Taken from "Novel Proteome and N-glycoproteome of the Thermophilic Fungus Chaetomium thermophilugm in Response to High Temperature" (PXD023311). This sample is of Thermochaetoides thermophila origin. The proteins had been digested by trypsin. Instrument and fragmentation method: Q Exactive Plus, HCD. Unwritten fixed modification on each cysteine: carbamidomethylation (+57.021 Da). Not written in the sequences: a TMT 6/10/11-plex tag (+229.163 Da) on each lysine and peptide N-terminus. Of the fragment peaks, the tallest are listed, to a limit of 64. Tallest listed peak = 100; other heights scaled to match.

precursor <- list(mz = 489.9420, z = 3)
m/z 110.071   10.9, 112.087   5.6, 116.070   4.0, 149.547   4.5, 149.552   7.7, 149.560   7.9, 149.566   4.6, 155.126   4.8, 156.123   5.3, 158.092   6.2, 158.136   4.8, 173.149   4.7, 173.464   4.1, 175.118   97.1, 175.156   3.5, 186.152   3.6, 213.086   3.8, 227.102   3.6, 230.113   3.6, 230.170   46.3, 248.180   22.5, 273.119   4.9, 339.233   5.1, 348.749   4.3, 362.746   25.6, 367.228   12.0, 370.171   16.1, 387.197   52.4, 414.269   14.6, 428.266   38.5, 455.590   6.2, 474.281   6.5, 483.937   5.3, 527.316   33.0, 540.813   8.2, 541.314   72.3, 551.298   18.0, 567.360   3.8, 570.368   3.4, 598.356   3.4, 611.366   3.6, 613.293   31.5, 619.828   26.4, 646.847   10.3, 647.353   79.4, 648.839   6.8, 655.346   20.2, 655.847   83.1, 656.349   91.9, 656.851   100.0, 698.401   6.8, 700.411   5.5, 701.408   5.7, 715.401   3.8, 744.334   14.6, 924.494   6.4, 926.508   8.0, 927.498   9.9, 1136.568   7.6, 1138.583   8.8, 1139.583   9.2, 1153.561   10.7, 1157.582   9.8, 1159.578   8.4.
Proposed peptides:
1. HKMPEPDR: 99%
Chemical formula: C58[13C]8H108N16[15N]2O17S
Mass error: -1.9 ppm
Share of listed intensity explained: 48%
Bonds covered: 5 of 7
Source protein: Uncharacterized protein (CTHT_0032450, G0S569)
Protein's organism: Chaetomium thermophilum
Neutral mass: 1466.804 Da
Fragment annotation: 110.071 = H immonium; 112.087 = R-NH3 immonium; 158.092 = y1-NH3; 175.118 = y1; 213.086 = internal PD; 227.102 = internal PE; 230.170 = tag ion; 273.119 = y2-NH3; 339.233 = a1; 362.746 = b2 2+; 367.228 = b1; 370.171 = y3-NH3; 387.197 = y3; 428.266 = b3 2+; 483.937 = prec-H2O 3+; 541.314 = b5 2+; 551.298 = y7 2+; 613.293 = y5; 647.353 = b7 2+; 715.401 = internal KMPE; 744.334 = y6